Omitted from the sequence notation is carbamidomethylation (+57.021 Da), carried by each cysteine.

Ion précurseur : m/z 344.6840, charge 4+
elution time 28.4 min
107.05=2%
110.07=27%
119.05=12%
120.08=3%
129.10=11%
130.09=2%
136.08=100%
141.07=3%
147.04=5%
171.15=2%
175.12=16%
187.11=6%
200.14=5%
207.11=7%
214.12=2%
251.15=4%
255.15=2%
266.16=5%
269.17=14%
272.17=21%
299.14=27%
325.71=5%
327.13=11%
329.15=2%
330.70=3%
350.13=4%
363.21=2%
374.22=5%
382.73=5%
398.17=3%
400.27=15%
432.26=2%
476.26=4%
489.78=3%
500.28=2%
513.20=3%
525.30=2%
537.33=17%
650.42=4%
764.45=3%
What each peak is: {"y1+ +R": 175.12, "y2+ +P": 272.17, "y3+ +K": 400.27, "y4+ +H": 537.33, "y4++": 269.17, "y5+ +L": 650.42, "y5++": 325.71, "y6+ +N": 764.45, "y6++": 382.73, "y7++ +V": 432.26, "y8++ +D": 489.78, "y9++ +A": 525.30, "b2+ +YY": 327.13, "b3+ +A": 398.17, "b4+ +D": 513.20, "y2-NH3+": 255.15, "y6-NH3++": 374.22, "a2+": 299.14, "internal-VN": 214.12, "internal-LH": 251.15, "internal-HK": 266.16, "internal-DVN": 329.15, "internal-YAD": 350.13, "internal-HKP": 363.21, "immonium H": 110.07, "immonium Y": 136.08}
ID: YYADVNLHKPR
Conf.: 99%
Molecular formula: C63H94N18O17
Calculated monoisotopic mass: 1374.7044 Da
Backbone bonds with an ion: 9 of 10
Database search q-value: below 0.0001
Source protein: non-specific serine/threonine protein kinase (BN1205_049920, B9QP11)
Organism: Toxoplasma gondii
Measured neutral mass: 1374.707 Da
Stretches of unproven order: none

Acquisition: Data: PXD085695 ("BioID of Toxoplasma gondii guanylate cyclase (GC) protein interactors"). Source species: Toxoplasma gondii RH. Recorded for this sample: strain: RH; material: tachyzoites (purified from human foreskin fibroblasts); treatment: biotin 160 µM; time: 18 h; medium: D10 medium on human foreskin fibroblasts; extract: streptavidin pull-down of biotinylated proteins, on-bead trypsin digest. Protease: trypsin. MS/MS acquired on Q Exactive.